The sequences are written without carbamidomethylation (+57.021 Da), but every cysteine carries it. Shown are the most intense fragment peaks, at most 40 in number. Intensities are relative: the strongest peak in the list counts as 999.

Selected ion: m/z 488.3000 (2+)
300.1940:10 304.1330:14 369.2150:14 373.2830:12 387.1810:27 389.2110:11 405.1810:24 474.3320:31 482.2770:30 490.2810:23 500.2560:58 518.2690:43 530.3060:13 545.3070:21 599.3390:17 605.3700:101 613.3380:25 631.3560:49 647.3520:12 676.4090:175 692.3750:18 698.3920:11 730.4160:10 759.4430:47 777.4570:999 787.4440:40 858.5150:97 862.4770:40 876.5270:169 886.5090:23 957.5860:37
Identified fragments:
| m/z | ion |
|---|---|
| 373.2830 | y3+ |
| 474.3320 | y4+ |
| 605.3700 | y5+ |
| 676.4090 | y6+ |
| 777.4570 | y7+ |
| 876.5270 | y8+ |
| 300.1940 | b3+ |
| 759.4430 | y7-H2O+ |
| 858.5150 | y8-H2O+ |
| 698.3920 | b7-H2O+ |
| 304.1330 | int. TAM |
| 405.1810 | int. TAMT |
Top candidate: VVTAMTLLK, probability 99%
Mods: none | Explained intensity: 77% | Bonds covered: 6 of 8 | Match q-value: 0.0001 | Measured neutral mass: 974.585 Da | Residues the ladder does not order: L7-K9

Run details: Sample species: Phytophthora nicotianae. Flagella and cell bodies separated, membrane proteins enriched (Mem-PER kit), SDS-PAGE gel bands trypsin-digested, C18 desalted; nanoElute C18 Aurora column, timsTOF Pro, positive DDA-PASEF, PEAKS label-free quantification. Sample details: material: zoospore flagella membrane fraction; time: zoospore stage; medium: V8 liquid medium, then 2% water agar for 7 days, zoospores released in water; extract: membrane-enriched (Mem-PER), SDS-PAGE gel band in-gel tryptic digest. Proteolysis was carried out with trypsin. Spectra were acquired on timsTOF Pro.